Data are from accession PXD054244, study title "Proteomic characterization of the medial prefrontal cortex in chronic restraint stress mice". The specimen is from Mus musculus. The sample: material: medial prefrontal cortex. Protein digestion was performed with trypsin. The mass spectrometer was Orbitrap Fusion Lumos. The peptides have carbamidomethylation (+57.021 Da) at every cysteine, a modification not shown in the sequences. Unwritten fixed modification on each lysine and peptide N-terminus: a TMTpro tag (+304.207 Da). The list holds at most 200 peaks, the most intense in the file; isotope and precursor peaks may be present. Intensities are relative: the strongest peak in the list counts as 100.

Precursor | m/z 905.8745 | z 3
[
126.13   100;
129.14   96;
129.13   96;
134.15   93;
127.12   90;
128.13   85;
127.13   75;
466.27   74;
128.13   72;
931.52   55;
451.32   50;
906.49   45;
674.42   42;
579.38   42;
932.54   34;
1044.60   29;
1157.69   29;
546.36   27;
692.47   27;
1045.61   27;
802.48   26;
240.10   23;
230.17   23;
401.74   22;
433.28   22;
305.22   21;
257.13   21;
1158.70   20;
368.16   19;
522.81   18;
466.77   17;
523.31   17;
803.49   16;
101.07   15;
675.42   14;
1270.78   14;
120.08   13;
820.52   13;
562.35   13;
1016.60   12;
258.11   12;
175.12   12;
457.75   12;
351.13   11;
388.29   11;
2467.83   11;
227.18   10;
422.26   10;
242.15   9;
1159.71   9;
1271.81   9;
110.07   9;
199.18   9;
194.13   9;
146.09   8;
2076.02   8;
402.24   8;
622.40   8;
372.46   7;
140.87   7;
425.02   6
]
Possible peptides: {"QLQQELLLIQQQQQIQK": 0.99}
Molecular formula: C108[13C]14H209N29[15N]4O35 | Theoretical neutral mass: 2714.5940 Da | Mass error: +2.8 ppm | Backbone bonds with an ion: 12 of 16 | From protein: Histone deacetylase 9 (Hdac9, Q99N13) | Species: Mus musculus | Observed mass: 2714.602 Da | Residues the ladder does not order: I9-Q13
Annotated peaks:
imm(Q) 101.07
reporter 126.13
reporter 127.12
reporter 127.13
reporter 128.13
reporter 128.13
reporter 129.13
reporter 129.14
reporter 134.15
int. LL-CO 199.18
int. LL 227.18
int. QE-H2O 240.10
int. LQ 242.15
int. QQ 257.13
int. QE 258.11
intact tag 305.22
b1 433.28
y1 451.32
b2 546.36
y2-NH3 562.35
y2 579.38
b3 674.42
y3 692.47
b4 802.48
b4 13C 803.49
y4 820.52
b5 931.52
a6 1016.60
b6 1044.60
b6 13C 1045.61
b7 1157.69
b7 13C 1158.70
b7 13C2 1159.71
b8 1270.78